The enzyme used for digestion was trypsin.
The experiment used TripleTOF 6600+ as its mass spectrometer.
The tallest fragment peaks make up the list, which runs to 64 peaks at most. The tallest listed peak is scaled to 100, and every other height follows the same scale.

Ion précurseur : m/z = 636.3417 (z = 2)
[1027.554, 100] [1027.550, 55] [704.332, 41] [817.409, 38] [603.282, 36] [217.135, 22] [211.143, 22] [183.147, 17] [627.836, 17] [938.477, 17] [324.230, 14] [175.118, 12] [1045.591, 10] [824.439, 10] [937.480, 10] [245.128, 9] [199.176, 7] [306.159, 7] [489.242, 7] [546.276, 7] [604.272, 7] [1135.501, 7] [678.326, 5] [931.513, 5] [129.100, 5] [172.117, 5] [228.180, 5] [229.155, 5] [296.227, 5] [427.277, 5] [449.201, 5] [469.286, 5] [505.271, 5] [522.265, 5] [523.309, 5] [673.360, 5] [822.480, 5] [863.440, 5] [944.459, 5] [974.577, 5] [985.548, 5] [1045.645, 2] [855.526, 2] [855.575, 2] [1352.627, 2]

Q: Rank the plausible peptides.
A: MIPIITGGGQER [almost certain]

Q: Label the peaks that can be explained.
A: 1027.554 -> y10; 704.332 -> y7; 817.409 -> y8; 603.282 -> y6; 217.135 -> a2; 211.143 -> int(IP); 183.147 -> int(IP-CO); 627.836 -> prec-NH3++; 175.118 -> y1; 245.128 -> b2; 489.242 -> y4; 505.271 -> y10-H2O++

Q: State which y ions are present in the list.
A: y1, y4, y6, y7, y8 and y10.

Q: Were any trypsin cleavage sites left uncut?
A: No missed cleavages.